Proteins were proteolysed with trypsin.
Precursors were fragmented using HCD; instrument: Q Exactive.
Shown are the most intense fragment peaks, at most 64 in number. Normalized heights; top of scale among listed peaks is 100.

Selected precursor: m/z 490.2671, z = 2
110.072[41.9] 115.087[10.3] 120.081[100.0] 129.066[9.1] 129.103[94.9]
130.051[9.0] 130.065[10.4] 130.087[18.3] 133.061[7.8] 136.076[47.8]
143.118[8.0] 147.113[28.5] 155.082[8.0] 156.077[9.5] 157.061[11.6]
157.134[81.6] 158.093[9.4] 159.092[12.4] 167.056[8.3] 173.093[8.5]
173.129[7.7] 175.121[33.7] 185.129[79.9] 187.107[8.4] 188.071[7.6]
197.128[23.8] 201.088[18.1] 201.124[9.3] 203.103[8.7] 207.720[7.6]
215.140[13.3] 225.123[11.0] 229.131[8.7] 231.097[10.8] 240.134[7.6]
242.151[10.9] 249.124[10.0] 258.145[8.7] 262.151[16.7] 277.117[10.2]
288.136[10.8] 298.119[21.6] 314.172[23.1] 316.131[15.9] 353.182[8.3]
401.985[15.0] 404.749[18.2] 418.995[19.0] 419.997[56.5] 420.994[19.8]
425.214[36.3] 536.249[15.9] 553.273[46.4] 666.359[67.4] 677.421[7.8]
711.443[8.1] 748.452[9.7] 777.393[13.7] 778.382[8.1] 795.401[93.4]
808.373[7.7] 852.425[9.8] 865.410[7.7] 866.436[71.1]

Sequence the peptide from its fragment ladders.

The neutral mass calculated from the precursor m/z 490.2671 and charge 2+ is 978.520 Da.

With water plus a proton (19.018) as the starting point, the y ladder from the C-terminus reads:
y1 175.121: +156.103 = R
y2 262.151: +87.030 = S
y3 425.214: +163.063 = Y
y4 553.273: +128.059 = Q
y5 666.359: +113.086 = L/I
y6 795.401: +129.042 = E
y7 866.436: +71.035 = A
Subtracting the last y ion from MH+: 113.09 = L/I

We read the b series from the N-terminus, starting from a proton (1.007):
b2 185.129: +184.122 = perhaps A + L/I (order unknown)
b3 314.172: +129.043 = E

Record: peptide LAELQYSR, matched; mass 978.513 Da, calculated. The mass differences alone cannot distinguish L from I.

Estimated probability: 99%
Identified fragments: 136.08 = imm Y; 157.13 = a2; 158.09 = y1-NH3; 173.09 = int. AE-CO; 175.12 = y1; 185.13 = b2; 201.09 = int. AE; 242.15 = int. LQ; 262.15 = y2; 314.17 = b3; 425.21 = y3; 536.25 = y4-NH3; 553.27 = y4; 666.36 = y5; 777.39 = y6-H2O; 778.38 = y6-NH3; 795.40 = y6; 866.44 = y7